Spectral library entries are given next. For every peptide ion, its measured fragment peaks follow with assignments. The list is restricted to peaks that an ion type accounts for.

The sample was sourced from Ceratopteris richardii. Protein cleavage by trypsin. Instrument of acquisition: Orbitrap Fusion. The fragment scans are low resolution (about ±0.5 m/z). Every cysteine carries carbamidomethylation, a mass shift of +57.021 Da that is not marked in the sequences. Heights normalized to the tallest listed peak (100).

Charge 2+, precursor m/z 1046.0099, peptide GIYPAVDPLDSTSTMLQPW
302.14 12 y2+
601.42 14 b6+
716.51 12 b7+
1229.68 6 b12+
1316.76 7 b13+
1317.75 7 b13+ isotope
1375.65 11 y12+
1417.72 6 b14+
1490.59 37 y13+
1491.67 18 y13+ isotope
1548.72 17 b15+
1661.75 19 b16+
1662.77 17 b16+ isotope
1757.99 14 y16+
1758.88 9 y16+ isotope
1789.76 91 b17+
1790.82 100 b17+ isotope
ID confidence: 0.99